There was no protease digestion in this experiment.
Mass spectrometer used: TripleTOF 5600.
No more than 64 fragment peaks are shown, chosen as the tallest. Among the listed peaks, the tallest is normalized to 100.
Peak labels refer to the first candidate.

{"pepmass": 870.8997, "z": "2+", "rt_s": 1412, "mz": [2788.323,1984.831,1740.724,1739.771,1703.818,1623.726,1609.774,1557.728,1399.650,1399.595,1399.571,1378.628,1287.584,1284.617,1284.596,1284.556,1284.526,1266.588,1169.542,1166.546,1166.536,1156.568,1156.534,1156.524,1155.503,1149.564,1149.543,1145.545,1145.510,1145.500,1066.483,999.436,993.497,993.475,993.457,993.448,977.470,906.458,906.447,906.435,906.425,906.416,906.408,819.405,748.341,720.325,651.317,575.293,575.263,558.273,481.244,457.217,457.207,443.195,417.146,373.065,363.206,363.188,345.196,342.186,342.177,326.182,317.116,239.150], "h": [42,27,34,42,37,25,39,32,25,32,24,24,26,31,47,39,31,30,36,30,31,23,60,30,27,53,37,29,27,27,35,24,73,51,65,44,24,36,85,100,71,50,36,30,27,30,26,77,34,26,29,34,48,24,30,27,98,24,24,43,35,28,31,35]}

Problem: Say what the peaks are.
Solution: b(3) at 342.186, y(3)-H2O at 345.196, y(3) at 363.206, b(4) at 457.207, y(5)-NH3 at 558.273, y(5) at 575.293, b(6) at 748.341, y(8) at 906.435, y(9) at 993.457, b(10)-NH3 at 1149.543, y(10) at 1156.524, b(10) at 1166.536, y(11)-H2O at 1266.588, y(11) at 1284.596, b(12) at 1378.628, y(12) at 1399.595, y(14) at 1609.774

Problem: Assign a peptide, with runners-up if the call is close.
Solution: MPLDQYSPSFPDTRS
Estimated probability: 0.99